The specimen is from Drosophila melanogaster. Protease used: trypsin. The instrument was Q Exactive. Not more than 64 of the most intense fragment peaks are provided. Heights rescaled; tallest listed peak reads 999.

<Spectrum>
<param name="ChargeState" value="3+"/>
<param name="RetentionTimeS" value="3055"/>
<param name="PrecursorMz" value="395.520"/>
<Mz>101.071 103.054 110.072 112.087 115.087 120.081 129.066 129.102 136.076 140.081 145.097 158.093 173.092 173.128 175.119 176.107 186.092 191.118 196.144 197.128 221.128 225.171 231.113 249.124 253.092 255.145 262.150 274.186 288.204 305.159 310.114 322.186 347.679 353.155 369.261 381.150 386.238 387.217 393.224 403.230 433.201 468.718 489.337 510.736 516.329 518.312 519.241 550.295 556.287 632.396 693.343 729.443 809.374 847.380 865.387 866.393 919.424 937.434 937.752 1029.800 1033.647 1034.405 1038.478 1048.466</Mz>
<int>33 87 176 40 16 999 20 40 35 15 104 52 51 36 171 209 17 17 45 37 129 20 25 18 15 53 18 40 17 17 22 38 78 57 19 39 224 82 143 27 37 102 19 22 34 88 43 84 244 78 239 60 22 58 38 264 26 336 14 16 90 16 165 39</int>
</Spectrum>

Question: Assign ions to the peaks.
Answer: 120.08 -> immonium F, 556.29 -> y4, 693.34 -> y5, 110.07 -> immonium H, 175.12 -> y1, 393.22 -> y3, 221.13 -> a2, 145.10 -> int(TA-CO), 468.72 -> y8++, 847.38 -> y7-H2O, 158.09 -> y1-NH3, 173.09 -> int(TA), 519.24 -> y9++, 112.09 -> immonium R-NH3, 381.15 -> int(AGDH), 865.39 -> y7, 322.19 -> y2, 433.20 -> y7++, 136.08 -> immonium Y, 101.07 -> int(AG-CO), 231.11 -> b2-H2O, 510.74 -> y9-NH3++, 310.11 -> int(GDH), 129.07 -> int(AG), 249.12 -> b2, 305.16 -> y2-NH3, 253.09 -> int(DH)

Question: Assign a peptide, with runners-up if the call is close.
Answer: FTAGDHYAFR (99%)

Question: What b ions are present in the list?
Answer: b2.